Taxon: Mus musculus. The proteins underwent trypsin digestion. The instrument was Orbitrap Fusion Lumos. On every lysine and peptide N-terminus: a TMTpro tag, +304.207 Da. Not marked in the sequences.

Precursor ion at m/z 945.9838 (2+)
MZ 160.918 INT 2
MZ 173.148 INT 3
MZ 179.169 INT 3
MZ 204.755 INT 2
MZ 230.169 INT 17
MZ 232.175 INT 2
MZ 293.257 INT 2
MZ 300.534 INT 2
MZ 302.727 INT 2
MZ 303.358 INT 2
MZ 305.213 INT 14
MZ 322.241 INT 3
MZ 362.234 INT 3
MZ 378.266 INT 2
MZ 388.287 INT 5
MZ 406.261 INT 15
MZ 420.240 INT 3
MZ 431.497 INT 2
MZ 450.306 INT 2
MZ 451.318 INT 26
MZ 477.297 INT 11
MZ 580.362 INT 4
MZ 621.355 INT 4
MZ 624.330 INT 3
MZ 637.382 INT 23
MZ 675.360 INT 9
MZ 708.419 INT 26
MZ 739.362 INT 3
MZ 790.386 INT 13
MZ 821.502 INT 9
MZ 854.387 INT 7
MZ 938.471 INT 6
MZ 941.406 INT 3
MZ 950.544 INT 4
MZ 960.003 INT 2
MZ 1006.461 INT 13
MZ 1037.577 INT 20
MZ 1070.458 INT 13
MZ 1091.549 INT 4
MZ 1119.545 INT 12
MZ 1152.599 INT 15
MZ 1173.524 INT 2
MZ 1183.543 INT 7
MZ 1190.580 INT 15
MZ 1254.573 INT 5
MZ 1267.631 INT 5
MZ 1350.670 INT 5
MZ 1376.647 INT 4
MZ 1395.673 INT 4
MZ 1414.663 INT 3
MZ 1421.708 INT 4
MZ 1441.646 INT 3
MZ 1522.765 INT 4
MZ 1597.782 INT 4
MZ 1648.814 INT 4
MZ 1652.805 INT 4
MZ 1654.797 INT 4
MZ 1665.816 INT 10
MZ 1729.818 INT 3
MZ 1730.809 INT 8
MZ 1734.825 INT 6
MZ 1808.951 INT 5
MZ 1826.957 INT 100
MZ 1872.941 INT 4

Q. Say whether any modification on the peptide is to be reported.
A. Yes, the peptide has oxidation on M3 and deamidation on N5.

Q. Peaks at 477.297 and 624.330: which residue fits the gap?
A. That is a gap of 147.033, so it matches methionine (M) with oxidation (residue mass 147.035).

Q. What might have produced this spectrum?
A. TAM[Oxidation]DN[Deamidated]SEIAGEK
Match confidence: 99%

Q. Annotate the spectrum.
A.
* 451.318 = y1+
* 580.362 = y2+
* 637.382 = y3+
* 708.419 = y4+
* 821.502 = y5+
* 950.544 = y6+
* 1037.577 = y7+
* 1152.599 = y8+
* 1267.631 = y9+
* 1414.663 = y10+
* 406.261 = b1+
* 477.297 = b2+
* 624.330 = b3+
* 739.362 = b4+
* 854.387 = b5+
* 1070.458 = b7+
* 1183.543 = b8+
* 1254.573 = b9+
* 1350.670 = y10-CH4SO+
* 1421.708 = y11-CH4SO+
* 675.360 = b4-CH4SO+
* 790.386 = b5-CH4SO+
* 1006.461 = b7-CH4SO+
* 1119.545 = b8-CH4SO+
* 1190.580 = b9-CH4SO+
* 1376.647 = b11-CH4SO+
* 378.266 = a1+
* 305.213 = whole tag

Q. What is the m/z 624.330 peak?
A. m/z 624.330 is assigned as b3+, that is, the first 3 residues (TAM), charge 1+.

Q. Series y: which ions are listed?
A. y1, y2, y3, y4, y5, y6, y7, y8, y9 and y10.

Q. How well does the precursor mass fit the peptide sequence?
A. m/z (calc) = 945.9842; error = -0.4 ppm.